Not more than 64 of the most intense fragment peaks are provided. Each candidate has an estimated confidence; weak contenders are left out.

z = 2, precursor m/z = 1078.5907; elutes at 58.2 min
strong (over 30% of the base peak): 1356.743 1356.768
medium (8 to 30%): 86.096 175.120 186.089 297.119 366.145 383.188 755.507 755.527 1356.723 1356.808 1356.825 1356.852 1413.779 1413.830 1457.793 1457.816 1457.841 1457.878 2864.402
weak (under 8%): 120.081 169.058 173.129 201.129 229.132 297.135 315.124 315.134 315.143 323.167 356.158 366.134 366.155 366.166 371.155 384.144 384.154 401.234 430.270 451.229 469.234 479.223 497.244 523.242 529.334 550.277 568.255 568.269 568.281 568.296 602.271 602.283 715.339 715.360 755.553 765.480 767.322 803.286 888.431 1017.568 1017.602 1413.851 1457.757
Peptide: EGQSIALTPLEFDLLVALAR (confidence 90%)
Modifications: none
Calculated monoisotopic mass: 2155.1889 Da
Precursor mass error: -10.2 ppm
Explained intensity: 26%
Cleavages seen: 7 of 19
Measured neutral mass: 2155.167 Da
Peak identities:
L/I immonium: 86.096
F immonium: 120.081
b2-18: 169.058
y1: 175.120
y2-17: 229.132
b3-18: 297.119
b3: 315.134
b4-18: 384.154
y4: 430.270
b5-18: 497.244
b6-18: 568.269
int. PLEFD: 602.283
y7: 755.507
y9: 1017.602
y12: 1356.808
y13: 1457.841

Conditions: Organism: Streptomyces globisporus. The sample: material: mycelium; setting: rhizosphere isolate of wild medicinal plants; medium: ISP-4 broth; time: 3 days growth; extract: intracellular proteins, tryptic digest. The digesting enzyme was trypsin. MS instrument: TripleTOF 5600.